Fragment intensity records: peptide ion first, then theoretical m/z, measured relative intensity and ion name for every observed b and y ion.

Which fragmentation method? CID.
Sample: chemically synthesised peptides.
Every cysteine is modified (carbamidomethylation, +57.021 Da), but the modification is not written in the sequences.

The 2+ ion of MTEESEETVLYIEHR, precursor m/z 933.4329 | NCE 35
[1734.818, 1] <y14>
[1691.747, 6] <b14>
[1633.770, 3] <y13>
[1554.688, 2] <b13>
[1504.728, 6] <y12>
[1425.645, 5] <b12>
[1375.685, 25] <y11>
[1312.561, 9] <b11>
[1288.653, 19] <y10>
[1159.611, 32] <y9>
[1149.498, 11] <b10>
[1036.414, 7] <b9>
[1030.568, 43] <y8>
[937.346, 1] <b8>
[929.520, 2] <y7>
[867.913, 9] <y14 2+>
[836.298, 7] <b7>
[830.452, 100] <y6>
[817.389, 12] <y13 2+>
[752.868, 13] <y12 2+>
[717.368, 84] <y5>
[707.255, 4] <b6>
[688.346, 6] <y11 2+>
[580.309, 1] <y9 2+>
[578.213, 2] <b5>
[554.305, 36] <y4>
[515.788, 1] <y8 2+>
[491.181, 8] <b4>
[465.264, 1] <y7 2+>
[441.220, 21] <y3>
[362.138, 3] <b3>
[312.178, 18] <y2>

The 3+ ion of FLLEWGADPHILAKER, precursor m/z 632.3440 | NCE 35
[1392.738, 1] <y12>
[1392.731, 1] <b12>
[1279.647, 1] <b11>
[1206.659, 1] <y11>
[1166.563, 1] <b10>
[1149.637, 1] <y10>
[1078.600, 1] <y9>
[1029.504, 1] <b9>
[963.573, 4] <y8>
[932.451, 13] <b8>
[874.478, 3] <y15 2+>
[866.521, 1] <y7>
[860.956, 1] <b15 2+>
[817.936, 100] <y14 2+>
[796.435, 1] <b14 2+>
[761.394, 49] <y13 2+>
[746.387, 2] <b6>
[732.388, 1] <b13 2+>
[729.462, 2] <y6>
[696.873, 75] <y12 2+>
[696.869, 75] <b12 2+>
[689.366, 9] <b5>
[640.327, 1] <b11 2+>
[616.378, 3] <y5>
[603.833, 39] <y11 2+>
[583.785, 2] <b10 2+>
[575.322, 9] <y10 2+>
[539.804, 4] <y9 2+>
[503.294, 10] <y4>
[503.286, 10] <b4>
[482.290, 60] <y8 2+>
[433.764, 1] <y7 2+>
[432.257, 1] <y3>
[374.244, 5] <b3>
[365.235, 1] <y6 2+>
[304.162, 1] <y2>
[261.160, 12] <b2>
[252.150, 1] <y4 2+>
[216.632, 1] <y3 2+>

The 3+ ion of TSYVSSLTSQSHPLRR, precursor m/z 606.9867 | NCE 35
[1488.733, 1] <b14>
[1278.596, 1] <b12>
[1141.537, 1] <b11>
[1081.586, 1] <y9>
[1054.505, 1] <b10>
[980.538, 1] <y8>
[893.506, 1] <y7>
[859.453, 5] <y15 2+>
[839.415, 1] <b8>
[815.937, 100] <y14 2+>
[765.448, 3] <y6>
[738.367, 1] <b7>
[734.405, 46] <y13 2+>
[688.328, 1] <b13 2+>
[684.871, 67] <y12 2+>
[641.355, 14] <y11 2+>
[625.283, 1] <b6>
[597.839, 12] <y10 2+>
[541.357, 8] <y4>
[541.297, 8] <y9 2+>
[538.251, 3] <b5>
[490.773, 3] <y8 2+>
[451.219, 4] <b4>
[447.257, 1] <y7 2+>
[444.304, 1] <y3>
[383.228, 1] <y6 2+>
[352.150, 5] <b3>
[339.712, 1] <y5 2+>
[331.220, 1] <y2>
[271.182, 1] <y4 2+>
[222.656, 1] <y3 2+>
[189.087, 3] <b2>
[175.119, 1] <y1>

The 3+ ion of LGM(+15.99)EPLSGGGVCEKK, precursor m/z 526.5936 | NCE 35
[1303.566, 1] <b13>
[1174.523, 1] <b12>
[1131.583, 1] <y11>
[1034.530, 1] <y10>
[1014.492, 1] <b11>
[921.446, 4] <y9>
[915.424, 1] <b10>
[858.403, 1] <b9>
[834.414, 3] <y8>
[801.381, 1] <b8>
[777.392, 2] <y7>
[744.360, 1] <b7>
[732.845, 100] <y14 2+>
[720.371, 2] <y6>
[716.334, 1] <b14 2+>
[704.334, 66] <y13 2+>
[663.349, 1] <y5>
[657.328, 4] <b6>
[630.816, 36] <y12 2+>
[566.295, 38] <y11 2+>
[564.281, 3] <y4>
[544.244, 2] <b5>
[517.769, 8] <y10 2+>
[461.227, 8] <y9 2+>
[447.191, 7] <b4>
[417.711, 6] <y8 2+>
[404.250, 1] <y3>
[389.200, 2] <y7 2+>
[360.689, 1] <y6 2+>
[332.178, 1] <y5 2+>
[318.148, 3] <b3>
[282.644, 1] <y4 2+>
[275.208, 5] <y2>
[171.113, 3] <b2>

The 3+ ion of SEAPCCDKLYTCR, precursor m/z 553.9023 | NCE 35
[1061.439, 1] <b9>
[948.355, 1] <b8>
[840.440, 1] <y6>
[820.260, 1] <b7>
[786.834, 1] <y12 2+>
[743.294, 1] <b12 2+>
[722.312, 100] <y11 2+>
[712.345, 1] <y5>
[705.233, 1] <b6>
[686.794, 77] <y10 2+>
[663.279, 1] <b11 2+>
[638.268, 1] <y9 2+>
[612.755, 2] <b10 2+>
[599.261, 5] <y4>
[558.252, 1] <y8 2+>
[545.202, 5] <b5>
[531.223, 5] <b9 2+>
[478.237, 1] <y7 2+>
[474.681, 1] <b8 2+>
[436.197, 3] <y3>
[420.723, 1] <y6 2+>
[385.172, 1] <b4>
[356.676, 1] <y5 2+>
[335.150, 1] <y2>
[300.134, 1] <y4 2+>
[288.119, 7] <b3>
[218.602, 1] <y3 2+>
[217.082, 14] <b2>
[175.119, 1] <y1>